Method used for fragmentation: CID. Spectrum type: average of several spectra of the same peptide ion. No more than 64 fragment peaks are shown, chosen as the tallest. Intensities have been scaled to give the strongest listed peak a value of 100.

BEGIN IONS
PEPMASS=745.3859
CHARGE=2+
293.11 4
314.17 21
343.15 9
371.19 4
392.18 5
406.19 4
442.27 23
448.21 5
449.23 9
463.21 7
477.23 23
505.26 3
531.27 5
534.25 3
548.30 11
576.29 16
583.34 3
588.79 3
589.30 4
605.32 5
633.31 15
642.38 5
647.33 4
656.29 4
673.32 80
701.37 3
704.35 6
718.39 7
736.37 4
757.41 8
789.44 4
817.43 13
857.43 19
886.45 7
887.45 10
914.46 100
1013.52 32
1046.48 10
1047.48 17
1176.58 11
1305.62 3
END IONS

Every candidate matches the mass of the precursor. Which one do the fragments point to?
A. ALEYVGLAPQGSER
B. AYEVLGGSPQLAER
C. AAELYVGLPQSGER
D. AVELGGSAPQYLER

Option: A; peptide: ALEYVGLAPQGSER.

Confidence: 99%
Peak annotations: {"293.11": "internal-EY", "314.17": "b3", "392.18": "internal-EYV", "406.19": "internal-LEY", "448.21": "y4", "449.23": "a4", "477.23": "b4", "505.26": "internal-LEYV", "548.30": "a5", "576.29": "b5", "588.79": "y11++", "589.30": "y11++ M+1", "605.32": "a6", "633.31": "b6", "656.29": "y6-NH3", "673.32": "y6", "736.37": "parent-H2O++", "789.44": "a8", "817.43": "b8", "857.43": "y8", "914.46": "y9", "1013.52": "y10", "1176.58": "y11", "1305.62": "y12"}